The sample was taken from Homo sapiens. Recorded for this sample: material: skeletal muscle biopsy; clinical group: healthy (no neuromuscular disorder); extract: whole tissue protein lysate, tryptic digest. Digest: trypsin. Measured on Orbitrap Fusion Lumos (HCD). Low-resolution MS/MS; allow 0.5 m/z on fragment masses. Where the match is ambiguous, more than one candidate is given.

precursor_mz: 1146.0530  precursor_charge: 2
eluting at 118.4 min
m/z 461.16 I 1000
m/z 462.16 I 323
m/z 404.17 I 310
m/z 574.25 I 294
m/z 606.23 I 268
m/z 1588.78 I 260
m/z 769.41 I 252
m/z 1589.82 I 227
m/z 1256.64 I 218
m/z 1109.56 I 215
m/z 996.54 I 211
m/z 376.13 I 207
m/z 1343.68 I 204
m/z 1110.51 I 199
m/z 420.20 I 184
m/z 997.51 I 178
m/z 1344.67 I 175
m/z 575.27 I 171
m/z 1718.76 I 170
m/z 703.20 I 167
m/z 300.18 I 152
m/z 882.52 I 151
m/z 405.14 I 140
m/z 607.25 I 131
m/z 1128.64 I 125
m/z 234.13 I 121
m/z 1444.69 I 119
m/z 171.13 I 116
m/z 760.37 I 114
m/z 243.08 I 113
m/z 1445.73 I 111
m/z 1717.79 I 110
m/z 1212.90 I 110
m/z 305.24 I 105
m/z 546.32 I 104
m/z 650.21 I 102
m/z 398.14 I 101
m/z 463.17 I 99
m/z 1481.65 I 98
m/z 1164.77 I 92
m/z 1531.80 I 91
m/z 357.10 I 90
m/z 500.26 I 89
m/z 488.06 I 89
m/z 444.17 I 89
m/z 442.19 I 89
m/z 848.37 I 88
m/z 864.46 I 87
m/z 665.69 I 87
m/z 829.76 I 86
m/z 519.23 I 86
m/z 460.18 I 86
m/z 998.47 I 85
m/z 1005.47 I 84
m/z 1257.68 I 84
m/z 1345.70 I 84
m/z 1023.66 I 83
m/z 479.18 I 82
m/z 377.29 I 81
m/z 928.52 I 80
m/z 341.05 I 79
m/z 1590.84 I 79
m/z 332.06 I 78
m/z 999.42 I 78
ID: C(+39.99)FIGLEGSTSFLNLYSVDASK
Conf.: likely, 70%
Not ruled out: none
Ions assigned: 234.13: y2, 305.24: y3, 376.13: a3, 404.17: b3, 420.20: y4, 444.17: b4-NH3, 461.16: b4, 462.16: b4 iso1, 519.23: y5, 546.32: a5, 574.25: b5, 606.23: y6, 607.25: y6 iso1, 703.20: b6, 760.37: b7, 769.41: y7, 864.46: y8-H2O, 882.52: y8, 996.54: y9, 1109.56: y10, 1256.64: y11, 1257.68: y11 iso1, 1343.68: y12, 1344.67: y12 iso1, 1444.69: y13, 1445.73: y13 iso1, 1531.80: y14, 1588.78: y15, 1589.82: y15 iso1, 1717.79: y16